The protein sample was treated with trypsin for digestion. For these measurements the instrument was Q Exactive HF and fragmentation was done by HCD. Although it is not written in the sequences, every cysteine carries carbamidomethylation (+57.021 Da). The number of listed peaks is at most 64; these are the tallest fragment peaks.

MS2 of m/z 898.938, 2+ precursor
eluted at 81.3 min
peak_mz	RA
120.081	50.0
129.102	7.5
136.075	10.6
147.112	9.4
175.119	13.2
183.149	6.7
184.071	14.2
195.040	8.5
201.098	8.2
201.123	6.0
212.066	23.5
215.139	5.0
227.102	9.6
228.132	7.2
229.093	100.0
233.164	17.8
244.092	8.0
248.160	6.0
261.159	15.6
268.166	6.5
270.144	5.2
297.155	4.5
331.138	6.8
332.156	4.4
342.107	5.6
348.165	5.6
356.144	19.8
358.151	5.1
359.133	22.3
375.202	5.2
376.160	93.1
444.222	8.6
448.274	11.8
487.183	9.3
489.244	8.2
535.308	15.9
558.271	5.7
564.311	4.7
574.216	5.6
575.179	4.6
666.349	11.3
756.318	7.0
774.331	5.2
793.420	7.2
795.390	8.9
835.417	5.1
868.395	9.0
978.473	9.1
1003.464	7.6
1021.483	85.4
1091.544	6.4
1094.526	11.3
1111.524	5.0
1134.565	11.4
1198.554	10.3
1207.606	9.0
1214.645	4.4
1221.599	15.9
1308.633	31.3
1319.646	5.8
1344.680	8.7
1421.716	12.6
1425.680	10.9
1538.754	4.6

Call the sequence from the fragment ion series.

Precursor m/z 898.938 at 2+ works out to 1795.861 Da neutral mass.

y fragments, read from the C-terminus, starting with one water and one proton (19.018):
y1 147.112: +128.094 = K
y2 248.160: +101.048 = T
y4 448.274: +200.114 = a gap that could be L/I + S, or T + V
y5 535.308: +87.034 = S
y6 666.349: +131.041 = M
y7 795.390: +129.041 = E
y9 1021.483: +226.093 = a gap that could be E + P
y10 1134.565: +113.082 = L/I
y11 1221.599: +87.034 = S
y12 1308.633: +87.034 = S
y13 1421.716: +113.083 = L/I
Last y ion to whole peptide (MH+): 375.15 = a gap of unknown composition

Starting from a proton (1.007), the b series reads from the N-terminus:
b2 229.093: +228.086 = a gap that could be M + P, or N + N
b3 376.160: +147.067 = F
b4 489.244: +113.084 = L/I

These singly charged ions give only part of the sequence: (228.086 Da)FLSSL(226.093 Da)EMS(200.114 Da)TK. I and L are not distinguished.

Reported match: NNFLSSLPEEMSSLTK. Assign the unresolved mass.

NN weighs 228.086, for the gap of 228.086.
PE weighs 226.095, for the gap of 226.093.
SL weighs 200.116, for the gap of 200.114.
Calculated mass 1795.866 Da; observed 1795.861 Da.

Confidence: high, 99%
Ions assigned: y1 (147.112); y2 (248.160); y4 (448.274); y5 (535.308); y6 (666.349); y7 (795.390); y9 (1021.483); y10 (1134.565); y11 (1221.599); y12 (1308.633); y13 (1421.716); b2 (229.093); b3 (376.160); b4 (489.244); y1-H2O (129.102); b2-NH3 (212.066); b3-H2O (358.151); b3-NH3 (359.133); b5-H2O (558.271); a2 (201.098); a3 (348.165); internal LS (201.123); internal LT (215.139); internal PE (227.102); internal FL-CO (233.164); internal FL (261.159); internal PEE (356.144); internal NFL (375.202); internal PEEM (487.183); internal PEEMS (574.216); imm F (120.081)